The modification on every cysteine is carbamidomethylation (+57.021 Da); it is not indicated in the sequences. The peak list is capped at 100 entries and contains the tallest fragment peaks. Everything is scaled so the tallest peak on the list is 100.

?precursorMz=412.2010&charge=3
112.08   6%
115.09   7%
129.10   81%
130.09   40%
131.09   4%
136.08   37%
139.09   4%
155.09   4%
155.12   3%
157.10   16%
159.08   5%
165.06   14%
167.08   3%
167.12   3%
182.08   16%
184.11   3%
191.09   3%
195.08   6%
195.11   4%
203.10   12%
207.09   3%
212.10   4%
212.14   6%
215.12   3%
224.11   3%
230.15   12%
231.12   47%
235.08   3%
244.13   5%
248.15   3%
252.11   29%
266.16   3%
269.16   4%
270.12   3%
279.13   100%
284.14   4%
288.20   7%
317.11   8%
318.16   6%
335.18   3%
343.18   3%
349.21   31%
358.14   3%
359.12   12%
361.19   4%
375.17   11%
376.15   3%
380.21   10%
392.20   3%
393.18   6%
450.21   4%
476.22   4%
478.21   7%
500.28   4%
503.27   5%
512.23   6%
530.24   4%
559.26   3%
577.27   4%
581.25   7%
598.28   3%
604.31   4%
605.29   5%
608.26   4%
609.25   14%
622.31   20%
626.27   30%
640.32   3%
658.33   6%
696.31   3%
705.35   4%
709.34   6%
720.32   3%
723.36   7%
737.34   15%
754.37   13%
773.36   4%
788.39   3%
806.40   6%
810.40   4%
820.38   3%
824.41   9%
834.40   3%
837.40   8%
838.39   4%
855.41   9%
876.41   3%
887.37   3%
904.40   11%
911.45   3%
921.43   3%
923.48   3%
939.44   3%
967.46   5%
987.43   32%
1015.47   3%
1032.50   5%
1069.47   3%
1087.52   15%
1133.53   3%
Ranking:
* TTKMDKHNPY (99%)
PTMs: none | Elemental formula: C53H83N15O17S | Calculated mass: 1233.5812 Da | Bonds covered: 9 of 9 | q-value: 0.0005 | Organism: Caenorhabditis elegans
Annotation: 279.13 y2, 136.08 imm Y, 157.10 b3-H2O²⁺, 182.08 y1, 203.10 b2, 375.17 y3-H2O, 904.40 y7, 380.21 KHN internal, 824.41 b7-H2O, 393.18 y3, 658.33 y5, 512.23 y4-H2O, 503.27 KMDK internal, 1032.50 y8, 773.36 y6, 530.24 y4, 361.19 TKM internal, 476.22 TKMD internal, 577.27 b5, 376.15 y3-NH3, 939.44 b8-NH3, 1133.53 y9, 559.26 b5-H2O, 343.18 TKM-H2O internal, 1015.47 y8-NH3, 887.37 y7-NH3

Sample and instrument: Organism of origin: Caenorhabditis elegans. Sample conditions: strain: syp-4::ha(ie29); gfp::cosa-1(meIs8); genotype: HA-tagged SYP-4, GFP-tagged COSA-1; material: meiotic nuclei from germline; time: young adult (48 hours after L1); medium: peptone-enriched nematode growth medium with E. coli OP50; treatment: bait: anti-HA antibody (SYP-4::HA); extract: anti-HA immunoprecipitation, in-gel digestion. The digestion used chymotrypsin.